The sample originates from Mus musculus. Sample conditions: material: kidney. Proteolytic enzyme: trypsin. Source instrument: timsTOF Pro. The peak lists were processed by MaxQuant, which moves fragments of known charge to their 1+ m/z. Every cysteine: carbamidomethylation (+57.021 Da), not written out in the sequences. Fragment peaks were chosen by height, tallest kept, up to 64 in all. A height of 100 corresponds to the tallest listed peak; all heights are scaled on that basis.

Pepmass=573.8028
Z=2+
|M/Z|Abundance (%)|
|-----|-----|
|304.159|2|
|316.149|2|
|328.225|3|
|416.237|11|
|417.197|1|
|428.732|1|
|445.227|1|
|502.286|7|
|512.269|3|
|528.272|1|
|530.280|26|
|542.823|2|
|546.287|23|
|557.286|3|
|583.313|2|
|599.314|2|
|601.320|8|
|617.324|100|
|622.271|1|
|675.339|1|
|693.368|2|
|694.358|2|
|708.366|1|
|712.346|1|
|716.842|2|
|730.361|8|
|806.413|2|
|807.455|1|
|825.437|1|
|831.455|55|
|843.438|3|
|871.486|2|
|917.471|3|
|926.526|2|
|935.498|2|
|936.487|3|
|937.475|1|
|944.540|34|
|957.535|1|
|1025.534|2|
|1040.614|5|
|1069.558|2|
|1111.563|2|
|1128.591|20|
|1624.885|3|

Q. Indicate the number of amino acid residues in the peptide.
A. Residue count: 9.

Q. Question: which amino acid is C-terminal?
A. R, that is, arginine.

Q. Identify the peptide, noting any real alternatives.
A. SDLK(hib)AELER, 90%

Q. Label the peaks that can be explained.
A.
mz,ion
304.16,y2
316.15,b3
328.23,internal LK(hib)
502.29,a4
512.27,b4-H2O
528.27,y4-H2O
530.28,b4
546.29,y4
583.31,b5-H2O
599.31,y5-H2O
601.32,b5
617.32,y5
712.35,b6-H2O
730.36,b6
825.44,b7-H2O
831.46,y6
843.44,b7
926.53,y7-H2O
944.54,y7

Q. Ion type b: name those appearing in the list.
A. b3, b4, b5, b6 and b7.

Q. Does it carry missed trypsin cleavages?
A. None present.

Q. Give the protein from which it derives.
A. Cytoplasmic dynein 1 intermediate chain 2 (Dync1i2, O88487), residues 5 to 13; the same sequence is also encoded elsewhere (other genes: 1).

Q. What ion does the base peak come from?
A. m/z 617.324: y5, the last 5 residues (AELER), charge 1+.